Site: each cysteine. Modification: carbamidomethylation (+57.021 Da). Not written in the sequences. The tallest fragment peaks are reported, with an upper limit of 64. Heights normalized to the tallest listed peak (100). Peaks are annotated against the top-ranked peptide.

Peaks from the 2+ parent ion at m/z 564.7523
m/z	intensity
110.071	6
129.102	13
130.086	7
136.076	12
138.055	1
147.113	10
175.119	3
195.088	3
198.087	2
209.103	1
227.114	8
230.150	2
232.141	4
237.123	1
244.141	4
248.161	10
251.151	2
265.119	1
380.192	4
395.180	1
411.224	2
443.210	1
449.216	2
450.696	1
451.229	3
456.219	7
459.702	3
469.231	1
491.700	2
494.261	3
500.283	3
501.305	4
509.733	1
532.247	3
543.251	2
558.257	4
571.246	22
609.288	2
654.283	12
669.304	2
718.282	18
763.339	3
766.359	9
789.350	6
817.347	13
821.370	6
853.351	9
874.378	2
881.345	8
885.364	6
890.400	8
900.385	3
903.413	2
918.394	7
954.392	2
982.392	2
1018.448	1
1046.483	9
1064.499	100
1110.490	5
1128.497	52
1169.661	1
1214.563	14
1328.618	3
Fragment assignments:
precursor: 1128.497
b5: 571.246
b6: 718.282
b7-CH4SO: 817.347
y1-H2O: 129.102
immonium Y: 136.076
b6-CH4SO: 654.283
y2: 248.161
y1: 147.113
a7: 853.351
b7: 881.345
b2-NH3: 227.114
b4: 456.219
b8-CH4SO: 918.394
y1-NH3: 130.086
y7: 885.364
y7-CH4SO: 821.370
b2: 244.141
y4: 558.257
y4-CH4SO: 494.261
a5: 543.251
y2-H2O: 230.150
b8: 982.392
b8++: 491.700
y5-CH4SO: 609.288
y3: 411.224
a8: 954.392
Interpretation: SRPDDM[Oxidation]YTK (99%)
Modifications: oxidation on M6; Monoisotopic mass: 1127.4917 Da; Precursor mass error: -1.5 ppm; Cleavage: one end was not made by the enzyme

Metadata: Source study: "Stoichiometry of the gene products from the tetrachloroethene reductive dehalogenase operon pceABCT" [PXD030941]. The peptides come from proteins digested with trypsin. For these measurements the instrument was Orbitrap Exploris 480.